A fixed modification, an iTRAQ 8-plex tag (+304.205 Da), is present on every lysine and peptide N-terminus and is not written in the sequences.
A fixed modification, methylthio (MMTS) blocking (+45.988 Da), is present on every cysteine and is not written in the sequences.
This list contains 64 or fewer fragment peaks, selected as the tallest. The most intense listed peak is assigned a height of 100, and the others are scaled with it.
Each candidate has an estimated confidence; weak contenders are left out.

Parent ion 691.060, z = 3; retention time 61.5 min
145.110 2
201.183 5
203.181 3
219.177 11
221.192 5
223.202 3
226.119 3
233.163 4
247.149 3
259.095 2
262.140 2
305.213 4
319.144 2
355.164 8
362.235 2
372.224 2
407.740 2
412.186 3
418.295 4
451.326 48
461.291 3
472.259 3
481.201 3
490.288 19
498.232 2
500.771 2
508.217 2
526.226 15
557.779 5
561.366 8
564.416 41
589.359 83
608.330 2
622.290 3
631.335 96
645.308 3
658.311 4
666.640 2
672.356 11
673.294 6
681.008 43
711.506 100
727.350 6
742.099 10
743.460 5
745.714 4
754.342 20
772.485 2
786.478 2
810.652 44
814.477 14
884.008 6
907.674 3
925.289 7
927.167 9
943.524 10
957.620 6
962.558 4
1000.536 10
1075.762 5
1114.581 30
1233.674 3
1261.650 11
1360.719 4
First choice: GQVPGAEGNFVFIK (almost certain)
Modified residues: only the fixed ones; Theoretical neutral mass: 2070.1723 Da; Share of listed intensity explained: 42%; Bond coverage: 12 of 13; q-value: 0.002; Measured neutral mass: 2070.158 Da; Order taken from the database: P4-G5
Ion assignments: 226.12 = internal PGA; 305.21 = tag ion; 319.14 = internal GNF; 355.16 = internal PGAE; 362.24 = b1; 412.19 = internal PGAEG; 451.33 = y1; 490.29 = b2; 526.23 = internal PGAEGN; 561.37 = a3; 564.42 = y2; 589.36 = b3; 743.46 = b5; 786.48 = a6; 814.48 = b6; 943.52 = b7; 957.62 = y5; 1000.54 = b8; 1114.58 = b9; 1261.65 = b10; 1360.72 = b11

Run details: The sample originates from Vitis vinifera. The study examines how RNAi knockdown of the grape ASR gene VvMSA affects the nuclear proteome of embryogenic cells. Nuclear proteins from wild-type and VvMSA-RNAi cells, four biological replicates each, were split into three sequential extraction fractions. Each fraction set was compared by iTRAQ 8-plex after SCX peptide fractionation. Conditions of this sample: strain: 41B embryogenic cell line; material: nuclei of embryogenic suspension cells; medium: half-strength MS medium with glycerol, maltose and naphthoxyacetic acid; extract: NaCl fraction (nucleosolic proteins); itraq mix: wild type (4 channels) and VvMSA-RNAi (4 channels). Proteolytic enzyme: trypsin. The measurements were made on LTQ Orbitrap Velos.